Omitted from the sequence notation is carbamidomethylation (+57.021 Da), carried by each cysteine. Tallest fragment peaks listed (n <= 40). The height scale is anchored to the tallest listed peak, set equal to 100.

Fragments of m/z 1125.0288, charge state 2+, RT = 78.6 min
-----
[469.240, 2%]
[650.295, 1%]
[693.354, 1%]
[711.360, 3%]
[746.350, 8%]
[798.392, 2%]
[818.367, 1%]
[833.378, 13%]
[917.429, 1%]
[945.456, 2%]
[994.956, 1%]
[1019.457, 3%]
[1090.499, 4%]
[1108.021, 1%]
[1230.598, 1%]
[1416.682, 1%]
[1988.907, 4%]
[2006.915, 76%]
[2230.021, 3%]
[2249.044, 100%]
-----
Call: EIPGSQVSFDVAWSPNCIDK
Est. probability: 90%
Chemical formula: C99H149N25O33S | Calculated monoisotopic mass: 2248.0470 Da | Precursor error: -1.8 ppm | Matched intensity: 97% | Cleavages seen: 8 of 19 | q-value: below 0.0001 | Protein: Di-N-acetylchitobiase (ctbs, A0A8D0DE92) | Precursor neutral mass: 2248.043 Da | Stretches of unproven order: E1-I2, P3-V7, D10-V11, P15-K20
Assigned peaks: 469.240 -> int. PGSQV, 693.354 -> b(7)-H2O, 711.360 -> b(7), 746.350 -> y(6), 798.392 -> b(8), 833.378 -> y(7), 945.456 -> b(9), 994.956 -> y(18)-H2O^2+, 1019.457 -> y(8), 1090.499 -> y(9), 1230.598 -> b(12), 1416.682 -> b(13), 1988.907 -> y(18)-H2O, 2006.915 -> y(18), 2249.044 -> parent

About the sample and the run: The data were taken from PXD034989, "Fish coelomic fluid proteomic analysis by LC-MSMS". For digestion, trypsin was used. Data were collected on timsTOF Pro.